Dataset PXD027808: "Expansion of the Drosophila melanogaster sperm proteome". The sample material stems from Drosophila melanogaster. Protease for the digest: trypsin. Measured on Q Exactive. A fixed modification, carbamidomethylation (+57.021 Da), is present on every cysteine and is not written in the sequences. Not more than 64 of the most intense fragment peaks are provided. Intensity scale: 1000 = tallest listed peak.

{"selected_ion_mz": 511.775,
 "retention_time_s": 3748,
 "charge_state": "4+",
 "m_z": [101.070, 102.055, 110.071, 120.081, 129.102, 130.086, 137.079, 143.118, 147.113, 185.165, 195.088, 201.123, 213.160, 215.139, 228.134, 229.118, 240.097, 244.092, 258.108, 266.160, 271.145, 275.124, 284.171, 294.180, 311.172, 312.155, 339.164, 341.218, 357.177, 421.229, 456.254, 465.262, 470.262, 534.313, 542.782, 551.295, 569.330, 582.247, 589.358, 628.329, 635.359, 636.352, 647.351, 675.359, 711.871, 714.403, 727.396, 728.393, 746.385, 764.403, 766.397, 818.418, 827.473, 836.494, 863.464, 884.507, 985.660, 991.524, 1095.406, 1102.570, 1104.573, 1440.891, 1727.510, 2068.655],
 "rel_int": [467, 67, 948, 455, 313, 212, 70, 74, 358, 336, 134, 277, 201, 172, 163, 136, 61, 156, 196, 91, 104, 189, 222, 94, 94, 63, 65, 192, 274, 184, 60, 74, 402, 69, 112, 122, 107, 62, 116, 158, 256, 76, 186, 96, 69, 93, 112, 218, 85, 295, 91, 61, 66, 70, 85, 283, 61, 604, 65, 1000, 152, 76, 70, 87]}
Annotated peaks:
- y1 +K, 147.113
- y2 +H, 284.171
- y3 +H, 421.229
- y4 +L, 534.313
- y5 +T, 635.359
- y6 +E, 764.403
- y7 +V, 863.464
- y9 +GA, 991.524
- b2 +LV, 213.160
- b3 +Q, 341.218
- b4 +E, 470.262
- b5 +V, 569.330
- y1-H2O, 129.102
- y1-NH3, 130.086
- y2-H2O, 266.160
- y6-H2O, 746.385
- y10-NH3, 1102.570
- y10-H2O(2+), 551.295
- a2, 185.165
- internal-EV-CO, 201.123
- internal-TL, 215.139
- internal-VQ, 228.134
- internal-EV, 229.118
- internal-QE-H2O, 240.097
- internal-QD, 244.092
- internal-QE, 258.108
- internal-HH, 275.124
- internal-VQE-H2O, 339.164
- internal-VQE, 357.177
- Q immonium, 101.070
- E immonium, 102.055
- H immonium, 110.071
Likeliest peptide: LVQEVQDIQGAVETLHHK
How sure: 0.99
Modifications: none; Calculated monoisotopic mass: 2043.0749 Da; Bond coverage: 12 of 17; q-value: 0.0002; Residues whose order the peaks leave open: L1-V2, Q6-Q9, G10-A11